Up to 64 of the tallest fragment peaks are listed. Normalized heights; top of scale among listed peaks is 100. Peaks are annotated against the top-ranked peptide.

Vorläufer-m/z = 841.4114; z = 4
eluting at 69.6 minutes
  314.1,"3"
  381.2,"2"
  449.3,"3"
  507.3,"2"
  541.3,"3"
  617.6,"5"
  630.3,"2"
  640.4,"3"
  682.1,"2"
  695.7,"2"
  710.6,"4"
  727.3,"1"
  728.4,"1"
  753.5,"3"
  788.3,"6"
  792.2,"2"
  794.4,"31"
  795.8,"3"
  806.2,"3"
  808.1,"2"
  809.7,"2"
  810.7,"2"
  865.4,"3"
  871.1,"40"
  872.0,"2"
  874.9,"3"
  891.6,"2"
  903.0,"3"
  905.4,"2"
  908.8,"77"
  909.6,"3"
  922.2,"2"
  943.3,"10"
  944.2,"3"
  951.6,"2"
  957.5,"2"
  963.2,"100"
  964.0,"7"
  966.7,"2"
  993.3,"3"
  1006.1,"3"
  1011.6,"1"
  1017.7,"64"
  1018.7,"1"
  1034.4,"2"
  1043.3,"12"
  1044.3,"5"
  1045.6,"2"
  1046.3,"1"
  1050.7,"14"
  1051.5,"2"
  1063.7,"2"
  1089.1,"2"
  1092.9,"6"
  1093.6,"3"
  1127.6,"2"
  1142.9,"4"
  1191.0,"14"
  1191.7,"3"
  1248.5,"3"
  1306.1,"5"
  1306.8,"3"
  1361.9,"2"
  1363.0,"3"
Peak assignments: 314.1 b3+, 640.4 b5+, 710.6 y11++, 753.5 b6+, 794.4 y20+++, 871.1 y22+++, 908.8 y23+++, 943.3 y15++, 963.2 y24+++, 1017.7 y25+++, 1034.4 y7+, 1043.3 y17++, 1050.7 y26+++, 1191.0 y20++
Candidates:
1. VDVYYLDDPVVTVHQSIGEAKEQFYYER | 99%
Modified residues: none | Chemical formula: C154H224N36O49 | Monoisotopic mass: 3361.6143 Da | Precursor error: +0.7 ppm | Explained intensity: 74% | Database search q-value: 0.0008 | Measured neutral mass: 3361.616 Da | Order not fixed by the main ion series: V1-D2, P9-V11, T12-V13, H14-I17, G18-K21, E22-R28

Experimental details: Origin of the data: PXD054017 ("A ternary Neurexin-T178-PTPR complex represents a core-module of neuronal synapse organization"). Organisms in this study: Mus musculus and Rattus norvegicus. Conditions of this sample: material: brain membrane fraction; treatment: affinity purification with anti-GBRA1; method: Orbitrap Elite, CID top10. Cleavage enzyme: trypsin. Fragment m/z values are accurate only to about 0.5.